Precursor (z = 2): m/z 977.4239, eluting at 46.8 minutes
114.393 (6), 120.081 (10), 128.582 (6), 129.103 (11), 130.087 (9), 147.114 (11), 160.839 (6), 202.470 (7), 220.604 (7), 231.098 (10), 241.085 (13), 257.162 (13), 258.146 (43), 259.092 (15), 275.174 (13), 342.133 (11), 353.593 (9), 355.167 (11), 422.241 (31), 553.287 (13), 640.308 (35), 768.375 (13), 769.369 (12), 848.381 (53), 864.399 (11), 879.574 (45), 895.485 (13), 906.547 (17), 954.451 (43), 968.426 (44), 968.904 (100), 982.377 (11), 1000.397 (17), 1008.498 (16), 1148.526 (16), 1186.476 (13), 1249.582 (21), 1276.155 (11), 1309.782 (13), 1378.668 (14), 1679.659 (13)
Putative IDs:
1. EETSEETGHWQSMFQK 99%
Mods: none
Formula: C83H120N22O31S
Precursor mass error: +6.2 ppm
Bonds covered: 10 of 15
From protein: Cingulin (CGN, Q9P2M7)
Residues: 562-577
Taxon: Homo sapiens
Measured neutral mass: 1952.833 Da
Ion assignments:
114.393 6 ?
120.081 10 imm F
128.582 6 ?
129.103 11 y1-H2O
130.087 9 y1-NH3
147.114 11 y1
160.839 6 ?
202.470 7 ?
220.604 7 ?
231.098 10 a2
241.085 13 b2-H2O
257.162 13 y2-H2O
258.146 43 y2-NH3
259.092 15 b2
275.174 13 y2
342.133 11 b3-H2O
353.593 9 ?
355.167 11 ?
422.241 31 y3
553.287 13 y4
640.308 35 y5
768.375 13 y6
769.369 12 ?
848.381 53 y14^2
864.399 11 ?
879.574 45 ?
895.485 13 ?
906.547 17 ?
954.451 43 y7
968.426 44 precursor-H2O^2
968.904 100 precursor-NH3^2
982.377 11 b9-H2O
1000.397 17 b9
1008.498 16 ?
1148.526 16 y9
1186.476 13 b10
1249.582 21 y10
1276.155 11 ?
1309.782 13 ?
1378.668 14 ?
1679.659 13 b14

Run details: The sample is from Homo sapiens. Fragmentation was done with HCD.